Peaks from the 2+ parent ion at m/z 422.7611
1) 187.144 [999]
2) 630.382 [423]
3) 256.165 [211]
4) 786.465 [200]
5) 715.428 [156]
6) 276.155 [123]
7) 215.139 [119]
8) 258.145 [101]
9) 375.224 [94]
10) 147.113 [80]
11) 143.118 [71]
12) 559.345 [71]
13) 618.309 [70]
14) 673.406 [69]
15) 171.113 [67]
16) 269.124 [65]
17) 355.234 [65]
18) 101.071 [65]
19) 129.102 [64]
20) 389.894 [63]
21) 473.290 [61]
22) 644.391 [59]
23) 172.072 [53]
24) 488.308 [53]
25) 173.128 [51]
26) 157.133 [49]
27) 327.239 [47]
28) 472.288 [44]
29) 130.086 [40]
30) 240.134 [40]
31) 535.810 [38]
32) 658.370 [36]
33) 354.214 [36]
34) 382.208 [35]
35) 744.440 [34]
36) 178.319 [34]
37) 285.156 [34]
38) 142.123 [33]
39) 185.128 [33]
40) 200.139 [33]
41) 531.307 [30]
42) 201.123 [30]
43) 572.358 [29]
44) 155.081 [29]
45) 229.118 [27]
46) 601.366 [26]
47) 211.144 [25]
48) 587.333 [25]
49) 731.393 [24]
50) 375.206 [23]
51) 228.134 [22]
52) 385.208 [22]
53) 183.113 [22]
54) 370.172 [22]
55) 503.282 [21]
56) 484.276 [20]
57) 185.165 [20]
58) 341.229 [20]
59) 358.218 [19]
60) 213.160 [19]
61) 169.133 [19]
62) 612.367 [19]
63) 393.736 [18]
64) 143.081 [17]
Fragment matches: 147.113 (y1 +K); 276.155 (y2 +E); 375.224 (y3 +V); 488.308 (y4 +L); 559.345 (y5 +A); 630.382 (y6 +A); 215.139 (b2 +TI); 129.102 (y1-H2O); 130.086 (y1-NH3); 258.145 (y2-H2O); 612.367 (y6-H2O); 187.144 (a2); 143.081 (int(AA)); 157.133 (int(IA-CO)); 185.128 (int(IA)); 185.165 (int(LV-CO)); 201.123 (int(VE-CO)); 213.160 (int(LV)); 229.118 (int(VE)); 256.165 (int(IAA)); 355.234 (int(AALV))
Candidate sequences:
1) TIAALVEK (near certain, 99%)
Modifications: none
Precursor error: +1.3 ppm
Intensity explained: 58%
Neutral mass: 843.508 Da
Residues the ladder does not order: T1-I2

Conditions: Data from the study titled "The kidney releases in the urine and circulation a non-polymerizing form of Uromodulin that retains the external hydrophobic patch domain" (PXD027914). Sample conditions: organism: Homo sapiens; method: Orbitrap Fusion Lumos, trypsin digest, EThcD. The protease used was trypsin. Fragmentation = HCD.